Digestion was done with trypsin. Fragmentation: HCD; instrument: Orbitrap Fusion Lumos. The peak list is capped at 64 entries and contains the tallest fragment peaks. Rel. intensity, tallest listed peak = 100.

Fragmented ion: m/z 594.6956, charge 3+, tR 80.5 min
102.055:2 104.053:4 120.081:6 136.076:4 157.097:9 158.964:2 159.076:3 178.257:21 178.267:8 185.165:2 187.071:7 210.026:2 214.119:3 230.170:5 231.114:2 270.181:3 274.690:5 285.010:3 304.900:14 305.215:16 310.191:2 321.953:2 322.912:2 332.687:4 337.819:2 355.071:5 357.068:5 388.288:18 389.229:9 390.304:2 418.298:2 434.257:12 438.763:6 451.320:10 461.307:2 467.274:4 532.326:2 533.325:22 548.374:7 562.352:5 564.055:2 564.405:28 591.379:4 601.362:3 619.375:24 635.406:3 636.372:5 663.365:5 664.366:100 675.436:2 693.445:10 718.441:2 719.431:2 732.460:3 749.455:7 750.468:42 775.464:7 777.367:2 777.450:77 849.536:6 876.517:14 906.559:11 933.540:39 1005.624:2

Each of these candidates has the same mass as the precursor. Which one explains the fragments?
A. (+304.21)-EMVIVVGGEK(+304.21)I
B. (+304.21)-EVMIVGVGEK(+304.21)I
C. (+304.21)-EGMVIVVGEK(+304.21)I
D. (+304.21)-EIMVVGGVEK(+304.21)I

Selected: B, (+304.21)-EVMIVGVGEK(+304.21)I. b and y ions with a match: 9 for A, 12 for B, 6 for C and 9 for D.

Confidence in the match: 99%
Explained peaks: imm. E at 102.06; imm. M at 104.05; internal VG at 157.10; internal GE-CO at 159.08; internal GE at 187.07; internal GVG at 214.12; internal IVG at 270.18; whole tag at 305.22; b1 at 434.26; b2 at 533.33; internal EK(+304.21) at 562.35; y2 at 564.41; internal GEK(+304.21)-H2O at 601.36; internal GEK(+304.21) at 619.38; a3 at 636.37; b3 at 664.37; y3-H2O at 675.44; y3 at 693.45; internal VGEK(+304.21) at 718.44; y4-H2O at 732.46; a4 at 749.46; y4 at 750.47; b4 at 777.45; y5 at 849.54; b5 at 876.52; y6 at 906.56; b6 at 933.54; y7 at 1005.62